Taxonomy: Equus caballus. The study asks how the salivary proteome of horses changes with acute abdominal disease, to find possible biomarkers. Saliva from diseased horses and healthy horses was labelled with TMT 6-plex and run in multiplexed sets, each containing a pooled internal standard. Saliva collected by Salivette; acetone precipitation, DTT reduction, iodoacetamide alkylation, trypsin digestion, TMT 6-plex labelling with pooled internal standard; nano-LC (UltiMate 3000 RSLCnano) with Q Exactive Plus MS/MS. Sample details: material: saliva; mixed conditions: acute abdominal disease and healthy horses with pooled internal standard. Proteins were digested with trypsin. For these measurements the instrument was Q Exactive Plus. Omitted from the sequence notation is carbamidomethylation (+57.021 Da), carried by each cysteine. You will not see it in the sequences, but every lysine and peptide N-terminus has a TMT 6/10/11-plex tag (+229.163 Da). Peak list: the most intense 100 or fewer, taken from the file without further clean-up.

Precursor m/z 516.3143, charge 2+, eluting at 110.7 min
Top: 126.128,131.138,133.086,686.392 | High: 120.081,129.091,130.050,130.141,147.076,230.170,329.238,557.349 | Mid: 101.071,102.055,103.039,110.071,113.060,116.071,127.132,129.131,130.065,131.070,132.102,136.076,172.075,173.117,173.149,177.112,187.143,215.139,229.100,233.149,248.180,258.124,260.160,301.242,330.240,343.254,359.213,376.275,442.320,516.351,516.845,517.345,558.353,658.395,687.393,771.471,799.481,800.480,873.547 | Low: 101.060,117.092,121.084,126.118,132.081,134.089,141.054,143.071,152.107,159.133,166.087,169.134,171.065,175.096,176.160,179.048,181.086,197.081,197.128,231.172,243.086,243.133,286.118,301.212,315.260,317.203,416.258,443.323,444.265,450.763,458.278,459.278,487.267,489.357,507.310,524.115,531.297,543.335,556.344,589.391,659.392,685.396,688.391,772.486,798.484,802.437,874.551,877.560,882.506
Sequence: VLDELTL, probability 90%; else VLDEITL, probability 5%
The I/L forms fit the peaks equally well.
Molecular formula: C44[13C]4H83N8[15N]O15; Mass error: +2.6 ppm; Matched intensity: 50%; Bond coverage: 6 of 6; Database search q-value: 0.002; Order not shown by the fragments: none
Interpreted peaks, assuming the first:
102.055 imm E
126.118 reporter ion
126.128 reporter ion
127.132 reporter ion
129.131 reporter ion
130.141 reporter ion
131.138 reporter ion
132.102 y1
215.139 y2-H2O
230.170 intact tag
231.172 intact tag+i
233.149 y2
301.242 a1
329.238 b1
330.240 b1+i
442.320 b2
443.323 b2+i
507.310 prec-H2O²⁺
557.349 b3
558.353 b3+i
658.395 a4
686.392 b4
687.393 b4+i
688.391 b4+2i
799.481 b5
800.480 b5+i
882.506 b6-H2O